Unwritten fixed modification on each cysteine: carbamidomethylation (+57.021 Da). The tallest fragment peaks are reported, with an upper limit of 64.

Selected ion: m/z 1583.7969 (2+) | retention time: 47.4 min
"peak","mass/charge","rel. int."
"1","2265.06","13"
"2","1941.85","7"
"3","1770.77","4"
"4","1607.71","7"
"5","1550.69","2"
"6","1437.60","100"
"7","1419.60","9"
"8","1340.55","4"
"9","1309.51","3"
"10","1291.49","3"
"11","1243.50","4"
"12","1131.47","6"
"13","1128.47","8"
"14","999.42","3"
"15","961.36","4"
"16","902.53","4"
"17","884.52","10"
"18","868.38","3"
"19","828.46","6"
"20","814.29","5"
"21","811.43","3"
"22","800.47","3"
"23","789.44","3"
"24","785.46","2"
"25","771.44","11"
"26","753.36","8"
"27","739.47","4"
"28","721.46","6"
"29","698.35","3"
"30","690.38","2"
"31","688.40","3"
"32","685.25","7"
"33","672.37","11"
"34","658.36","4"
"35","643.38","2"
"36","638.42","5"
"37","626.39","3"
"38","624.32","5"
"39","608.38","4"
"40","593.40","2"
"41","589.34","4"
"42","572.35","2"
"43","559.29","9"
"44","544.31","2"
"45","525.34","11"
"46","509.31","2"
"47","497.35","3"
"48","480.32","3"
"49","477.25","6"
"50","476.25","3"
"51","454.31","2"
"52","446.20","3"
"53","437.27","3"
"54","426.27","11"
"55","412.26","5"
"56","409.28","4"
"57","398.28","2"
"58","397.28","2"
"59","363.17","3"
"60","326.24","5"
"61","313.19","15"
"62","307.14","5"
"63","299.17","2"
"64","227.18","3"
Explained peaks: 307.14 = y2; 477.25 = y4; 624.32 = y5; 753.36 = y6; 868.38 = y7; 999.42 = y8; 1128.47 = y9; 1243.50 = y10; 1340.55 = y11; 1437.60 = y12; 1550.69 = y13; 1607.71 = y14; 1770.77 = y15; 1941.85 = y17; 2265.06 = y20; 313.19 = b3; 426.27 = b4; 525.34 = b5; 638.42 = b6; 739.47 = b7; 902.53 = b8; 1419.60 = y12-H2O; 721.46 = b7-H2O; 884.52 = b8-H2O; 398.28 = a4; 497.35 = a5; 227.18 = IL internal; 326.24 = ILV internal; 658.36 = PLIGNY internal; 685.25 = PPDEMD internal
Candidate sequences:
- AQILVLTYPLIGNYGIPPDEMDEFGLCK - 99%
Modified residues: only the fixed ones; Chemical formula: C145H224N32O43S2; Theoretical neutral mass: 3165.5766 Da; Matched intensity: 69%; Bond coverage: 20 of 27; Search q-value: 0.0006; From protein: Multifunctional protein CAD (CAD, P27708); Measured neutral mass: 3165.579 Da; Residues whose order the peaks leave open: A1-I3, P9-I11, G12-N13, G25-L26, C27-K28

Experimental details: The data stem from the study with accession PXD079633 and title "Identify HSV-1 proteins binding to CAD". Species: Homo sapiens. Digestion: trypsin. Which instrument and fragmentation? Q Exactive and HCD.